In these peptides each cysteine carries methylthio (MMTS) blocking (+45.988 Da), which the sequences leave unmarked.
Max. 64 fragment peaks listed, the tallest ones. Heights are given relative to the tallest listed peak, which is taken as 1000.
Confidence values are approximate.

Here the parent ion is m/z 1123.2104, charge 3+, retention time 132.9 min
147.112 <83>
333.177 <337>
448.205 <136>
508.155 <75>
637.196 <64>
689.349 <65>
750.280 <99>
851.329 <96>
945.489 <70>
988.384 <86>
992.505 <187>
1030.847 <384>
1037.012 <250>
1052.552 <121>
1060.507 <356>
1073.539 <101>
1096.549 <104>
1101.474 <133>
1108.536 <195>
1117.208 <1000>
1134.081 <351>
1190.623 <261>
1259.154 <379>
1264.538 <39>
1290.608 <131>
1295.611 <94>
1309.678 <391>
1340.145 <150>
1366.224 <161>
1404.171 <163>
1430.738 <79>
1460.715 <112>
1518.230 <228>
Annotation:
1117.21 precursor-18^3
1309.68 y22^2
1030.85 y26^3
1259.15 y21^2
1134.08 y19^2
333.18 y3
1190.62 y20^2
1037.01 b17^2
1518.23 b25^2
992.51 y25^3
1404.17 b23^2
1366.22 y23^2
1340.15 b22^2
448.21 y4
1101.47 b9
1290.61 b21^2
1052.55 y18^2
1460.72 b24^2
1073.54 y27^3
750.28 b6
851.33 b7
1295.61 y11
988.38 b8
147.11 y1
1430.74 y24^2
508.16 b4
945.49 y16^2
689.35 y6
637.20 b5
1264.54 b10
Leading candidate: CKDDELTHLYTLILRPDNTYEVQIDGEK 0.99
Mods: only the fixed ones; Formula: C146H231N37O50S2; Theoretical neutral mass: 3366.6112 Da; Precursor error: -0.5 ppm; Matched intensity: 90%; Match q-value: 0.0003; Order not fixed by the main ion series: T11-L12, I13-D17, N18-E21, G26-E27

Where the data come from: This one is from Heligmosomoides polygyrus bakeri. Experimental condition: material: excretory-secretory products; time: L4 stage (6 days post infection). Protease: trypsin. Spectra from LTQ Orbitrap Elite.